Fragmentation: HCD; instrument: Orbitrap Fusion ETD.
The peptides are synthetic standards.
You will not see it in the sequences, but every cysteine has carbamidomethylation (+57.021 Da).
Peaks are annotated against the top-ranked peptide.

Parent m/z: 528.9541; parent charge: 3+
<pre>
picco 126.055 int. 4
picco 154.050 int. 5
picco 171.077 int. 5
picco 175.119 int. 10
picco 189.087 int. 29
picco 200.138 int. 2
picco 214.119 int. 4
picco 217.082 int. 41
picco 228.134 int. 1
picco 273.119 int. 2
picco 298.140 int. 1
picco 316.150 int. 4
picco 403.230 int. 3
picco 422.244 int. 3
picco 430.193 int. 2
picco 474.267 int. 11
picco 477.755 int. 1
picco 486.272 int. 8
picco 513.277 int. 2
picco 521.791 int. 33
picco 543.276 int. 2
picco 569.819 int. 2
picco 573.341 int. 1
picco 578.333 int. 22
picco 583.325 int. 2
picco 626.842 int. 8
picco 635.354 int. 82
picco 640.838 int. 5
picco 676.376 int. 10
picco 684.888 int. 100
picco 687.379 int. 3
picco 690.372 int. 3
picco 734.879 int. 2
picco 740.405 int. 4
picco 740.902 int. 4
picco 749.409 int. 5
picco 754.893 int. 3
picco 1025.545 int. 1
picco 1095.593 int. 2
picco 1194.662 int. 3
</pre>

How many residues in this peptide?
Residue count: 14.

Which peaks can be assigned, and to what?
y_1 +R 175.119 | y_3 +LD 403.230 | y_4 +A 474.267 | y_5 +V 573.341 | y_6 +N 687.379 | y_7^2 +R 422.244 | y_8^2 +Q 486.272 | y_9^2 +A 521.791 | y_10^2 +L 578.333 | y_11^2 +N 635.354 | y_12^2 +V 684.888 | y_13^2 +E 749.409 | b_2 +SE 217.082 | b_3 +V 316.150 | b_4 +N 430.193 | b_5 +L 543.276 | y_2-17 273.119 | y_8-17^2 477.755 | y_9-17 1025.545 | y_9-17^2 513.277 | y_10-17^2 569.819 | y_11-17^2 626.842 | y_12-17^2 676.376 | y_13-18^2 740.405 | y_13-17^2 740.902 | b_3-18 298.140 | a_2 189.087 | internal NL-28 200.138 | internal VN 214.119 | internal NL 228.134

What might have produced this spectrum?
SEVNLAQRNVALDR (prob. 0.99)